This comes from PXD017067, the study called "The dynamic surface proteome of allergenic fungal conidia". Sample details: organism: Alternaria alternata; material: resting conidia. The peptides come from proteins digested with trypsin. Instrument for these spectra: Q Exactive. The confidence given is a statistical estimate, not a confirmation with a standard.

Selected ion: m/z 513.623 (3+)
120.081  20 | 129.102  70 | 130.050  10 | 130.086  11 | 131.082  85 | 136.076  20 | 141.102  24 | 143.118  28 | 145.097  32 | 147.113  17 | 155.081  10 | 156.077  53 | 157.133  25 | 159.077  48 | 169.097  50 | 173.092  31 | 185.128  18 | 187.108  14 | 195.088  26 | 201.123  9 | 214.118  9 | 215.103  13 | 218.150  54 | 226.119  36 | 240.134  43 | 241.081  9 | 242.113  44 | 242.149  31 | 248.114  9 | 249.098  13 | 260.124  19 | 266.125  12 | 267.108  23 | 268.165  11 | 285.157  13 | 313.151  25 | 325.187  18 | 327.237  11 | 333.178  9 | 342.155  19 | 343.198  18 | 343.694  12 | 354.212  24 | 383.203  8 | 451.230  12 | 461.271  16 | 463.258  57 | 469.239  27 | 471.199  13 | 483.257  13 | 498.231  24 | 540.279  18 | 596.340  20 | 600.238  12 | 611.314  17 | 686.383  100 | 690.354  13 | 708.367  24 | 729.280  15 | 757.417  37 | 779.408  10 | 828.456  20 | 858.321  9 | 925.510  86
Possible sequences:
1. SATALGIPAAPQKDAK, 0.99
Bonds covered: 10 of 15
Observed mass: 1537.847 Da
Stretches of unproven order: S1-A2, A4-I7, P11-Q12
Fragment matches: 129.102 -> y1-H2O; 130.086 -> y1-NH3; 131.082 -> a2; 141.102 -> PA-CO internal; 145.097 -> AT-CO internal; 147.113 -> y1; 155.081 -> AT-H2O internal; 157.133 -> AL-CO internal; 159.077 -> b2; 169.097 -> PA internal; 173.092 -> AT internal; 185.128 -> AL internal; 201.123 -> y2-NH3; 218.150 -> y2; 226.119 -> PQ internal; 240.134 -> PAA internal; 242.113 -> b3-H2O; 242.149 -> ALG internal; 260.124 -> b3; 268.165 -> GIP internal; 313.151 -> b4-H2O; 333.178 -> y3; 343.198 -> TALG internal; 343.694 -> y6 2+; 354.212 -> PQK internal; 461.271 -> y4; 463.258 -> y9 2+; 469.239 -> PQKD internal; 483.257 -> b6-H2O; 540.279 -> PQKDA internal; 596.340 -> b7-H2O; 686.383 -> y6; 757.417 -> y7; 828.456 -> y8; 925.510 -> y9